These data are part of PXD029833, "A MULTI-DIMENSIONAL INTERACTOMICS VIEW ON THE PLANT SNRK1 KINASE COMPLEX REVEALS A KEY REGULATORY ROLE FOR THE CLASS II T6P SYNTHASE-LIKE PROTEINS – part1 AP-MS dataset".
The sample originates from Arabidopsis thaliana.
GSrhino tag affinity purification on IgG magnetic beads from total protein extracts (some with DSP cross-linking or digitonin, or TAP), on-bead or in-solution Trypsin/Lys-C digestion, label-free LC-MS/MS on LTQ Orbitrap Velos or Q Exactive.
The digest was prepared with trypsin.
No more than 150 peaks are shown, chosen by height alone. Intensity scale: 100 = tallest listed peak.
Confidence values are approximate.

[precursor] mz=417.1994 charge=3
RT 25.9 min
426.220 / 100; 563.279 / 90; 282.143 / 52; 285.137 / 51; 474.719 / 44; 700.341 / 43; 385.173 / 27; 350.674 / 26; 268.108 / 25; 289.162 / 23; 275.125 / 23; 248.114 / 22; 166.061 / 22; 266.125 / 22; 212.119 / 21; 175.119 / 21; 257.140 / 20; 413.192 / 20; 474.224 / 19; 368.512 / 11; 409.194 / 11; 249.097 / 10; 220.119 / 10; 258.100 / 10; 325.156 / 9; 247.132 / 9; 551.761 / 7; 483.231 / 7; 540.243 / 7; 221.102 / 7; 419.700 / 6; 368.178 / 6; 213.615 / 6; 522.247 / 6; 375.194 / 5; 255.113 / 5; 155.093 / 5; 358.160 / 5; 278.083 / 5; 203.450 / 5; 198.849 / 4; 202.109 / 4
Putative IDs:
#1 FHQHHHHNR [near certain]
Explained intensity: 71%
Fragment annotation:
y1 175.119
y3++ 213.615
internal HH-CO 247.132
a2 257.140
internal HQ 266.125
internal HH 275.125
y4++ 282.143
b2 285.137
y2 289.162
y5++ 350.674
y8+++ 368.178
y3-NH3 409.194
b3 413.192
y3 426.220
y7-NH3++ 474.719
y7++ 483.231
internal HQHH 540.243
y8++ 551.761
y4 563.279
y5 700.341